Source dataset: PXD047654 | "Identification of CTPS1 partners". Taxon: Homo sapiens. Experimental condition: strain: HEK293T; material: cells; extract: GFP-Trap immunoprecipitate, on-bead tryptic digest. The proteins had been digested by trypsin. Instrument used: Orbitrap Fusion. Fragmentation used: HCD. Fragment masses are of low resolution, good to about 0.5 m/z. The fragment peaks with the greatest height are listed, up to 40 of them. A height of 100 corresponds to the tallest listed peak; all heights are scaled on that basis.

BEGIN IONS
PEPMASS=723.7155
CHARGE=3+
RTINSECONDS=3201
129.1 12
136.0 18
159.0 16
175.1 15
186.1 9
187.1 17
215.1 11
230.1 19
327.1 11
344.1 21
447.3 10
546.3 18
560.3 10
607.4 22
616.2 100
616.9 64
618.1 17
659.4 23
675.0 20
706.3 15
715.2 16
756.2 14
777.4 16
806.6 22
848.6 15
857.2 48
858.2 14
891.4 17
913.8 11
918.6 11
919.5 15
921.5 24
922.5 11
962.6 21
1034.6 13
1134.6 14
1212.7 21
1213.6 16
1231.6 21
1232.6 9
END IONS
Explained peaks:
  175.1 y1
  546.3 y4
  659.4 y5
  921.5 y7
  1212.7 y9
  806.6 y13++
  857.2 y14++
  913.8 y15++
  230.1 b2
  344.1 b3
  706.3 b12++
  327.1 b3-NH3
  1231.6 b11-NH3
  616.2 b11-H2O++ or b11-NH3++
  756.2 y12++ or b13++
  136.0 immonium Y
  922.5 y7 isotope
  1213.6 y9 isotope
  1232.6 b11-NH3 isotope
What it could be:
1. DNNLTTGKIYQYVINKER (prob. 0.99)
Modifications: none; Precursor mass error: +1.0 ppm; Share of listed intensity explained: 55%; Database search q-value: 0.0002; Measured neutral mass: 2168.125 Da; Residues whose order the peaks leave open: D1-N2, T6-I9, Y10-Q11, N15-E17